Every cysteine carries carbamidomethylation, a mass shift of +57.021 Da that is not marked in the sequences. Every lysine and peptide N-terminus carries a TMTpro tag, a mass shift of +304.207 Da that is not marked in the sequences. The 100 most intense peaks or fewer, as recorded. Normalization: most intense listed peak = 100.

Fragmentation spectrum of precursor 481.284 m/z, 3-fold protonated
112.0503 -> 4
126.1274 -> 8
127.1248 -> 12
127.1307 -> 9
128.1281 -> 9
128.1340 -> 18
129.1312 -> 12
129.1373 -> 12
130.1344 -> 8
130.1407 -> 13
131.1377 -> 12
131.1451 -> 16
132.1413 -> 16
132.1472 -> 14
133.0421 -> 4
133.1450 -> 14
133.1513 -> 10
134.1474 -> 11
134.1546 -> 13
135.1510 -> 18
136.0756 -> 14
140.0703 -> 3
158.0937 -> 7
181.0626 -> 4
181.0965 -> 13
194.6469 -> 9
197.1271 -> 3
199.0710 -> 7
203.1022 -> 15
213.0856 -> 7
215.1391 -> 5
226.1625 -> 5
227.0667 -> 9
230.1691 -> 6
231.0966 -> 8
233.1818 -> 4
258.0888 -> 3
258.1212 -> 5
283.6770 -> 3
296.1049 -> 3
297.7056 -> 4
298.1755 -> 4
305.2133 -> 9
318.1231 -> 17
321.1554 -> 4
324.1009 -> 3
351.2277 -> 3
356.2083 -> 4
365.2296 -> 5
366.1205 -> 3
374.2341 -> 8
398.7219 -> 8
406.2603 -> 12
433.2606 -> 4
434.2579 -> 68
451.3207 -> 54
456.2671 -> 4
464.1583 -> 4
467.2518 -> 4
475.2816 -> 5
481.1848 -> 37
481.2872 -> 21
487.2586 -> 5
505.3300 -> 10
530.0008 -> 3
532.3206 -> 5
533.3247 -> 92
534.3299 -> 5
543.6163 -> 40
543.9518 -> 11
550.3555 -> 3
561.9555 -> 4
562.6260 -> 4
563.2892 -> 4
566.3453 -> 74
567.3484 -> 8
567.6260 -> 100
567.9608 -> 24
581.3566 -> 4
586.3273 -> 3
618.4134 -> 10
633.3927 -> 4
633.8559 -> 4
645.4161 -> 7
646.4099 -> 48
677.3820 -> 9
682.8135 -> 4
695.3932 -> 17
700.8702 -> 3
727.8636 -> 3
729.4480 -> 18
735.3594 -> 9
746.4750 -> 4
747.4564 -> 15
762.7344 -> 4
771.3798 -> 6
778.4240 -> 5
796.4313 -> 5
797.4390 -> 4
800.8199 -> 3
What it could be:
* EVLTEDK - 0.99
PTMs: only the fixed ones; Calculated monoisotopic mass: 1440.8321 Da; Matched intensity: 62%; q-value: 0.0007; Protein's organism: Homo sapiens; Observed mass: 1440.830 Da; Stretches of unproven order: none
Ion assignments: 126.1274: tag reporter, 127.1248: tag reporter, 127.1307: tag reporter, 128.1281: tag reporter, 128.1340: tag reporter, 129.1312: tag reporter, 129.1373: tag reporter, 130.1344: tag reporter, 130.1407: tag reporter, 131.1377: tag reporter, 131.1451: tag reporter, 132.1413: tag reporter, 132.1472: tag reporter, 133.1450: tag reporter, 133.1513: tag reporter, 134.1474: tag reporter, 134.1546: tag reporter, 135.1510: tag reporter, 197.1271: internal LT-H2O, 203.1022: internal TE-CO, 213.0856: internal TE-H2O, 215.1391: internal LT, 226.1625: y1++, 231.0966: internal TE, 283.6770: y2++, 305.2133: intact tag, 398.7219: y4++, 406.2603: a1, 434.2579: b1, 451.3207: y1, 475.2816: parent-H2O+++, 481.2872: parent+++, 505.3300: a2, 533.3247: b2, 534.3299: b2 M+1, 566.3453: y2, 567.3484: y2 M+1, 618.4134: a3, 646.4099: b3, 677.3820: y3-H2O, 695.3932: y3, 729.4480: b4-H2O, 747.4564: b4, 778.4240: y4-H2O, 796.4313: y4, 797.4390: y4 M+1

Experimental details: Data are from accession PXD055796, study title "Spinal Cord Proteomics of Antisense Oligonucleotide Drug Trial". The specimen is from Homo sapiens. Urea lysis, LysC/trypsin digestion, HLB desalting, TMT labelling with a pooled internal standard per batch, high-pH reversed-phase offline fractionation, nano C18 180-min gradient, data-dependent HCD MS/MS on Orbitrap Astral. Sample details: run type: fraction series; material: spinal cord tissue; extract: high-pH reversed-phase peptide fraction; fraction: 58. Protease for the digest: trypsin. Precursors were fragmented using HCD; instrument: Orbitrap Astral.